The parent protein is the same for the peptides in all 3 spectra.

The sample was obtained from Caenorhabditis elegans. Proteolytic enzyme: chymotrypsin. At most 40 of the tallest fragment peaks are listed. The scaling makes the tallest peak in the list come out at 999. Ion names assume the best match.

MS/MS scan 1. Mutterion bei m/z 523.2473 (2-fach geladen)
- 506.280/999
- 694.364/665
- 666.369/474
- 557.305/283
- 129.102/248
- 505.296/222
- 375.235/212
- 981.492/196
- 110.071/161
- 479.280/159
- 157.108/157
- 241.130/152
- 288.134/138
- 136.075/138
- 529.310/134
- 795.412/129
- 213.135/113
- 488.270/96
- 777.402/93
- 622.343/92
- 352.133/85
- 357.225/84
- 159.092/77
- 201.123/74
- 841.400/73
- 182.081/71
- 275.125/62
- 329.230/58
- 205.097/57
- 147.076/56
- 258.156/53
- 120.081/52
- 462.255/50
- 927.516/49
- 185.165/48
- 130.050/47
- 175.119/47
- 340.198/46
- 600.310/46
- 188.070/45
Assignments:
205.097,y(1)
352.133,y(2)
258.156,b(2)
557.305,b(5)
694.364,b(6)
841.400,b(7)
288.134,y(2)-CH4SO
241.130,b(2)-NH3
777.402,b(7)-CH4SO
529.310,a(5)
666.369,a(6)
110.071,imm(H)
159.092,imm(W)
Candidates, best first:
#1 TREGLHM(ox)W, probability 99%

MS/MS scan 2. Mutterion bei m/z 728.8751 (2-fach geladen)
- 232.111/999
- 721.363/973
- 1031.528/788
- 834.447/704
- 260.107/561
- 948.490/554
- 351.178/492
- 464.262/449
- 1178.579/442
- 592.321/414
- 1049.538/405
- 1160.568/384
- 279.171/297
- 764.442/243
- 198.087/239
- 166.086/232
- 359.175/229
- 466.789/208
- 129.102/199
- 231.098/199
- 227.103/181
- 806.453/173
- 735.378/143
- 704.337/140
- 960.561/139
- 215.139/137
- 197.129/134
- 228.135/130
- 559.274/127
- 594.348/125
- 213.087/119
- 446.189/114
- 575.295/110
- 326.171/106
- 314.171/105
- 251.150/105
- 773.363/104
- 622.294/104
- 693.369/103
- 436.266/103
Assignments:
166.086,y(1)
279.171,y(2)
351.178,b(3)
464.262,b(4)
592.321,b(5)
721.363,b(6)
834.447,b(7)
948.490,b(8)
1049.538,b(9)
1178.579,b(10)
575.295,b(5)-NH3
704.337,b(6)-NH3
1031.528,b(9)-H2O
1160.568,b(10)-H2O
436.266,a(4)
693.369,a(6)
806.453,a(7)
213.087,TE-H2O internal
228.135,LN internal
231.098,TE internal
251.150,HL internal
Candidates, best first:
#1 VNHLQELNTEIF, probability 99%

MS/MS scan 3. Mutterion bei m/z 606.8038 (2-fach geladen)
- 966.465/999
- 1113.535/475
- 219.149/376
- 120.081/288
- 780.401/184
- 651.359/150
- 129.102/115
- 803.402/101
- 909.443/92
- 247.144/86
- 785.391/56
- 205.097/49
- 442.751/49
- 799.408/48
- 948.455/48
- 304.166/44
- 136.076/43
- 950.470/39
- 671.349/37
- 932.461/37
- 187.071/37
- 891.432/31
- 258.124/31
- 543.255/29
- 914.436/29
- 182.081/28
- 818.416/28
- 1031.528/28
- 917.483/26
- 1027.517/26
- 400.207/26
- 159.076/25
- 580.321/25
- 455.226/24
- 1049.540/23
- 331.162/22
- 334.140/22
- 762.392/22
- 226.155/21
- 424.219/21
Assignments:
182.081,y(1)
424.219,y(3)
580.321,y(4)
651.359,y(5)
780.401,y(6)
909.443,y(7)
455.226,y(7)^2+
966.465,y(8)
1113.535,y(9)
247.144,b(2)
304.166,b(3)
917.483,b(8)
1031.528,b(9)
762.392,y(6)-H2O
891.432,y(7)-H2O
948.455,y(8)-H2O
219.149,a(2)
159.076,GE-CO internal
187.071,GE internal
205.097,FG internal
334.140,FGE internal
120.081,imm(F)
136.076,imm(Y)
Candidates, best first:
#1 VFGEEARKNY, probability 99%

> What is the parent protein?
Nucleolar pre-ribosomal-associated protein 1 C-terminal domain-containing protein (urb-1, O16515).

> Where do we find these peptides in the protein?
VFGEEARKNY (93-102), VNHLQELNTEIF (207-218), TREGLHMW (367-374).

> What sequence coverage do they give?
Sequence coverage is 6% (30 of 476 residues).